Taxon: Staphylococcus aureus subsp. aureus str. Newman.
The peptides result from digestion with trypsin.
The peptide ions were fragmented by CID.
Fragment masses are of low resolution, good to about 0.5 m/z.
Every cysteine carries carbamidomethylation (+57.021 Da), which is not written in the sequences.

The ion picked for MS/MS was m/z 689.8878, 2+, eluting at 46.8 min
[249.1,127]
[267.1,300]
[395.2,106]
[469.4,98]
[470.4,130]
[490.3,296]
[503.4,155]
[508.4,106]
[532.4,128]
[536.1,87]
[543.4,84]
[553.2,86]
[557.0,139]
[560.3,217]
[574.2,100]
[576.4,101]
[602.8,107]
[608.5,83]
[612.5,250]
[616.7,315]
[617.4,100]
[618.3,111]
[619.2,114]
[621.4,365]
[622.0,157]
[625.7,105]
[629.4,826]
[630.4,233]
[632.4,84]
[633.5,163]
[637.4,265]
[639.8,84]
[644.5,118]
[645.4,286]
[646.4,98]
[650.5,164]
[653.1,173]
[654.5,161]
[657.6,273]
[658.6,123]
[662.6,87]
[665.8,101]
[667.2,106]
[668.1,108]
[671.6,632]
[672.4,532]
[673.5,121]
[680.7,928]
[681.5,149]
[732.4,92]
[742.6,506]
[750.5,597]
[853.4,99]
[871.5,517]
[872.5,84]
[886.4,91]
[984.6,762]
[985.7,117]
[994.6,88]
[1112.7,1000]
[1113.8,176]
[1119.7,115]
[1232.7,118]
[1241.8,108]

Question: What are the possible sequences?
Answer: HEKLELPASNIK
Confidence: 99%

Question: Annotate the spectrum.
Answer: 532.4 y5, 629.4 y6, 742.6 y7, 871.5 y8, 984.6 y9, 1112.7 y10, 557.0 y10^2+, 1241.8 y11, 621.4 y11^2+, 267.1 b2, 395.2 b3, 508.4 b4, 637.4 b5, 750.5 b6, 1119.7 b10, 1232.7 b11, 249.1 b2-18, 490.3 b4-18, 732.4 b6-18, 680.7 prec-18^2+, 630.4 y6 isotope, 872.5 y8 isotope, 985.7 y9 isotope, 1113.8 y10 isotope